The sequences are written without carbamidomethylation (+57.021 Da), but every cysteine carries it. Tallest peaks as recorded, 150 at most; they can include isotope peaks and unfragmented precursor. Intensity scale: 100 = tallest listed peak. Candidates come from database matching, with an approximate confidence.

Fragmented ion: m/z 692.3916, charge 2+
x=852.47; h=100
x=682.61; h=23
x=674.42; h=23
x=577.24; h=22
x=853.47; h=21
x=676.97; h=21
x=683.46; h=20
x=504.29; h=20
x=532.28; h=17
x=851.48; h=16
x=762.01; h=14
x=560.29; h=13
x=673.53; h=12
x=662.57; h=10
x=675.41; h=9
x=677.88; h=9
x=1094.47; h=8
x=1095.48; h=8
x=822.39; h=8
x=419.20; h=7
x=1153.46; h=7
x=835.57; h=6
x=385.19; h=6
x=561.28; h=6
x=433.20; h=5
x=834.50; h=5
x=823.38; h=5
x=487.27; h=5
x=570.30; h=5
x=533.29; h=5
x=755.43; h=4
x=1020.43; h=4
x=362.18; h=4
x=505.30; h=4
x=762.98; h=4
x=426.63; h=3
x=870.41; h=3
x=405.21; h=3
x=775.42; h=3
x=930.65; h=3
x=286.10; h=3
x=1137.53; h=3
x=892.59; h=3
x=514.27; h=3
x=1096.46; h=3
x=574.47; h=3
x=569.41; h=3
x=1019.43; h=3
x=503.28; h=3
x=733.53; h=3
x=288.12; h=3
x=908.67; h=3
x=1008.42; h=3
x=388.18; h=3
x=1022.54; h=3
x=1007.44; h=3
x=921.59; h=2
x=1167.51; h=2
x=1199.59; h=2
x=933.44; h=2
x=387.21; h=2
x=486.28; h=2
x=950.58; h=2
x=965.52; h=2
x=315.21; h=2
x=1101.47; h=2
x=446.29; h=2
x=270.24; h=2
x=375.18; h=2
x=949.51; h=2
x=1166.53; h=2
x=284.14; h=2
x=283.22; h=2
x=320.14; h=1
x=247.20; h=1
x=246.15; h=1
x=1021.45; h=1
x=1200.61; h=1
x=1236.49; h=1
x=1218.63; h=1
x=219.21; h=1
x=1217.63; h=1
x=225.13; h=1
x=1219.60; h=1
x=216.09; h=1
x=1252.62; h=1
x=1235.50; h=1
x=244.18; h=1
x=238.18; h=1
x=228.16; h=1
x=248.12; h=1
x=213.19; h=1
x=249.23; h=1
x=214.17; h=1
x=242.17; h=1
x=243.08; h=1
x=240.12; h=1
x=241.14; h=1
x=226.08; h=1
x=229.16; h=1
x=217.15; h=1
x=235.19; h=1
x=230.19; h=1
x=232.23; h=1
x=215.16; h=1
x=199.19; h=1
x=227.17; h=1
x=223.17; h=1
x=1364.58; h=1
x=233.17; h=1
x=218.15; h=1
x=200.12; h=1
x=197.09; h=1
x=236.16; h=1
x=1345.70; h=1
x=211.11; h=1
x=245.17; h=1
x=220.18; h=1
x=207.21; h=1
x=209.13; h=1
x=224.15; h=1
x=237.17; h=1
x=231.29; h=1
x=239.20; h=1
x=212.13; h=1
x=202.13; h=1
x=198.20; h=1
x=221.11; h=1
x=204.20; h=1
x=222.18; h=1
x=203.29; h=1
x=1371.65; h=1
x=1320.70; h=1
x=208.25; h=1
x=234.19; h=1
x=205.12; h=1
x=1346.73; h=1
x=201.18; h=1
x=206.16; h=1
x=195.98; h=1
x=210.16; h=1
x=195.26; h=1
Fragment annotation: [(755.43, "y6"), (852.47, "y7"), (965.52, "y8"), (1022.54, "y9"), (1137.53, "y10"), (569.41, "y10^2"), (362.18, "b3"), (419.20, "b4"), (532.28, "b5"), (834.50, "y7-H2O"), (835.57, "y7-NH3"), (560.29, "y10-H2O^2"), (514.27, "b5-H2O"), (504.29, "a5"), (533.29, "b5 13C"), (853.47, "y7 13C")]
Candidate: VFDGIPPPYDK(+4.03)K(+4.03)
Posterior probability: 0.99
Molecular formula: C66H90[2H]8N14O18; Precursor mass error: +0.1 ppm; Matched intensity: 38%; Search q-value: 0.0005; Residues whose order the peaks leave open: V1-F2, P7-K12

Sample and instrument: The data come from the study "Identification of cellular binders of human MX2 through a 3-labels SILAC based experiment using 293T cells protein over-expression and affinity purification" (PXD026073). Origin (species): Homo sapiens. The study searches for cellular proteins that bind the interferon-induced antiviral protein MX2 in human 293T cells. Tagged MX2, MX1, the MX2 R11-13A mutant, GFP or GFP fused to the MX2 amino-terminal domain, or empty vector were over-expressed in cells labelled by 3-plex SILAC, affinity purified, pooled and compared by binding protein ratios. The sample: strain: 293T; material: cell lysate; extract: streptavidin affinity purification. Peptides were produced with trypsin as the protease. For these measurements the instrument was LTQ Orbitrap Velos. MS2 resolution: low (0.5 m/z tolerance).